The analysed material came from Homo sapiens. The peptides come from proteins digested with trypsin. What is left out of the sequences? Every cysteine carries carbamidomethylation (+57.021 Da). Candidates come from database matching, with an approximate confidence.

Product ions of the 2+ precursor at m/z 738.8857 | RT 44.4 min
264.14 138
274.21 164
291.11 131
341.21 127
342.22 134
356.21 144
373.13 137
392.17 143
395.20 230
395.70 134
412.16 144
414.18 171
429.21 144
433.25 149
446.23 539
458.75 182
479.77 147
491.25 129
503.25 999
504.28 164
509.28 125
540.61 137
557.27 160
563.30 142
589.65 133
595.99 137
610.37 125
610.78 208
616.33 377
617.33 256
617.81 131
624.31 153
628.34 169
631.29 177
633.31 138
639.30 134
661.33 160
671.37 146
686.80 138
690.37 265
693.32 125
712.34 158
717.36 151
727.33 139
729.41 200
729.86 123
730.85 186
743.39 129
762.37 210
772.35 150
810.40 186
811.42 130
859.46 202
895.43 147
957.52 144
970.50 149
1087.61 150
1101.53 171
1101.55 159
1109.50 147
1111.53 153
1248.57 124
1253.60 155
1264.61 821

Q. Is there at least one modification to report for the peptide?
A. None to report.

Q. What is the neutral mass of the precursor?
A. Neutral mass = 2 × (m/z − 1.00728) = 1475.757 Da.

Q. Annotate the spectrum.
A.
mz,ion
446.23,y4
503.25,y5 +G
616.33,y6 +L
729.41,y7 +L
1101.55,y10 +DQE
1264.61,y11 +Y
491.25,b4

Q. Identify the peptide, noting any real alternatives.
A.
1. LVYDQELLGPSDK, firm, 99%

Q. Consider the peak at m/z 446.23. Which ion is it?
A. Ion y4 is the peak at m/z 446.23: the last 4 residues (PSDK), charge 1+.